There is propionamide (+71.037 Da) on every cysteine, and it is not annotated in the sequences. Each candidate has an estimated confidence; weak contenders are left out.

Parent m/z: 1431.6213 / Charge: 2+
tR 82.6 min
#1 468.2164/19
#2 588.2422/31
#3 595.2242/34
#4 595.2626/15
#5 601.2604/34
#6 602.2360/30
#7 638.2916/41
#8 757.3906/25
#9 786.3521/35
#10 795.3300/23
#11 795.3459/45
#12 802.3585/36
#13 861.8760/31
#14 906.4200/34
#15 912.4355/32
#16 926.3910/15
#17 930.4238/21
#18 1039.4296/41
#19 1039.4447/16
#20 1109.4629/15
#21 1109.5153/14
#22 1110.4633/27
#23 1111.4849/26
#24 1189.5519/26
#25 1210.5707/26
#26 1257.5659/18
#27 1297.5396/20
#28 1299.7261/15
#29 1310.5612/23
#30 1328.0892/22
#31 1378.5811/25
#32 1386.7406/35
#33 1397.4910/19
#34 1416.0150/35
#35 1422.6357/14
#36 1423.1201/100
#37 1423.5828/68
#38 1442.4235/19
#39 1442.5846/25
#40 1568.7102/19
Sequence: QDLEDSLQAQ[+0.9840]QYFADANEAESWM[+15.9949]R (0.15); or QDLEDSLQAQQ[+0.9840]YFADANEAESWM[+15.9949]R (0.15); or QDLEDSLQ[+0.9840]AQQYFADANEAESWM[+15.9949]R (0.10); or Q[+0.9840]DLEDSLQAQQYFADANEAESWM[+15.9949]R (0.05); or other (0.55)
Precursor neutral mass: 2861.228 Da
Identified fragments for the leading candidate:
m/z 468.2164: b4-H2O
m/z 595.2626: y4
m/z 795.3459: y6
m/z 1109.4629: y9
m/z 1111.4849: b10-H2O
m/z 1257.5659: b11
m/z 1423.1201: p-NH3++
m/z 1442.5846: y12

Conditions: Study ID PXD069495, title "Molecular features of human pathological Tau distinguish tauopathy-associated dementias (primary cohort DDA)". Taxonomy: Homo sapiens. Conditions of this sample: material: cerebral cortex; clinical group: Alzheimer disease; extract: sarkosyl-insoluble fraction. The peptides result from digestion with trypsin. Instrument | timsTOF Pro.